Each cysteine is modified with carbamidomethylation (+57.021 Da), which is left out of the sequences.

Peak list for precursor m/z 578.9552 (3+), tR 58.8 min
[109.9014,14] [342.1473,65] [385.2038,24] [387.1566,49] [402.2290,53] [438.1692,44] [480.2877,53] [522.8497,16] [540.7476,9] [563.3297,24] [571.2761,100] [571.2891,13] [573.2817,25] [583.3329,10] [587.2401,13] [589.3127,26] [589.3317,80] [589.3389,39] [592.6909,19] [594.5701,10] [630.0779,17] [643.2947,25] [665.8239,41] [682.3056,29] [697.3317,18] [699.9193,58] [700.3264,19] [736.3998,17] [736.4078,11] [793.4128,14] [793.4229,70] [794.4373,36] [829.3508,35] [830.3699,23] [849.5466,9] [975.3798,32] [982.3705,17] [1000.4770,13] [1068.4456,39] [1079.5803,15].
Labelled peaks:
589.3389: y5
736.4078: y6 +F
793.4229: y7 +G
387.1566: b4
571.2761: b6 +LA
700.3264: b7 +E
829.3508: b8 +E
682.3056: b7-H2O
573.2817: prec-NH3^3
What it could be: {"DAAELAEEIGFPVVM(+15.99)K": "90%"}
Mods: oxidation on M15 | Monoisotopic mass: 1733.8546 Da

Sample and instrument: The sample analysed here came from Candidatus Lokiarchaeum ossiferum. Sample details: material: formaldehyde-crosslinked cell lysate; treatment: anti-Lokiactin antibody pull-down; extract: immunoprecipitation, on-bead digest. Protein cleavage by trypsin. MS instrument: timsTOF HT.